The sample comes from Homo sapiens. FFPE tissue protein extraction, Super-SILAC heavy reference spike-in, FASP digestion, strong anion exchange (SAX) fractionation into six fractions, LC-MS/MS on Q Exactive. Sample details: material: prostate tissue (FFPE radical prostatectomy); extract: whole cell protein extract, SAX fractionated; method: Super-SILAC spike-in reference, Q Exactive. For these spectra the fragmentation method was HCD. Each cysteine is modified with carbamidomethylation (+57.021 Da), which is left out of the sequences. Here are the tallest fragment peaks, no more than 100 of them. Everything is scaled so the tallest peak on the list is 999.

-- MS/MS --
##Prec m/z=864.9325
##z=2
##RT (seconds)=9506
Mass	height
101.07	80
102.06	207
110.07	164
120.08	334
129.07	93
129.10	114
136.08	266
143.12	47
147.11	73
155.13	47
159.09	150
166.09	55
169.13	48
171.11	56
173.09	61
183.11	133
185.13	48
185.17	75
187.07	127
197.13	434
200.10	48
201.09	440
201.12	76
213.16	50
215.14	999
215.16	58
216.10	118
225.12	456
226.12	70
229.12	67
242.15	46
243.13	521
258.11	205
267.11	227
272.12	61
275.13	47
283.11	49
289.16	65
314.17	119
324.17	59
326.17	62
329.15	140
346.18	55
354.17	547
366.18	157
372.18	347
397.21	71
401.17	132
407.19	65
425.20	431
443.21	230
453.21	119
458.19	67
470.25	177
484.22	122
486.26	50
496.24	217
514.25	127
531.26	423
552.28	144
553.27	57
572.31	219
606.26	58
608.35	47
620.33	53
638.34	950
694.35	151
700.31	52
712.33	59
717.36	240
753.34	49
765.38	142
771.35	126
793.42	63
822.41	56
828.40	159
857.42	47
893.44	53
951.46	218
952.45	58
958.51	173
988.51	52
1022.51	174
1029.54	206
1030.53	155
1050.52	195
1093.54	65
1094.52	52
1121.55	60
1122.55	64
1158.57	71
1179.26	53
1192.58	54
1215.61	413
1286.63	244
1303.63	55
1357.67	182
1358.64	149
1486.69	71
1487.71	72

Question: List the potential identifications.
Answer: EIEAAGEALQSVHEVF
Probability: 0.99
Alternatives: none

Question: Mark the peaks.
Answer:
m/z 166.09: y1
m/z 531.26: y4
m/z 717.36: y6
m/z 958.51: y8
m/z 1029.54: y9
m/z 1158.57: y10
m/z 1215.61: y11
m/z 1286.63: y12
m/z 1357.67: y13
m/z 1486.69: y14
m/z 243.13: b2
m/z 372.18: b3
m/z 443.21: b4
m/z 514.25: b5
m/z 700.31: b7
m/z 771.35: b8
m/z 828.40: y7-NH3
m/z 225.12: b2-H2O
m/z 354.17: b3-H2O
m/z 425.20: b4-H2O
m/z 496.24: b5-H2O
m/z 553.27: b6-H2O
m/z 753.34: b8-H2O
m/z 102.06: a1
m/z 215.14: a2
m/z 486.26: a5
m/z 129.07: int. AG
m/z 173.09: int. EA-CO
m/z 185.13: int. AL
m/z 187.07: int. GE
m/z 200.10: int. AAG
m/z 201.09: int. EA
m/z 201.12: int. EV-CO
m/z 216.10: int. QS
m/z 229.12: int. EV
m/z 242.15: int. LQ
m/z 258.11: int. AGE
m/z 267.11: int. HE
m/z 272.12: int. EAA
m/z 314.17: int. IEA
m/z 324.17: int. SVH
m/z 329.15: int. EAAG
m/z 366.18: int. VHE
m/z 101.07: immonium Q
m/z 110.07: immonium H
m/z 120.08: immonium F

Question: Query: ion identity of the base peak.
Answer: That peak, m/z 215.14, is a2: the first 2 residues (EI), charge 1+, minus CO.

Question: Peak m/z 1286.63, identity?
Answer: m/z 1286.63, ion y12, the last 12 residues (AGEALQSVHEVF), charge 1+.

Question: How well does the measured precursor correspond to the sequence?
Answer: The error is +8.0 ppm relative to the theoretical m/z of 864.9256.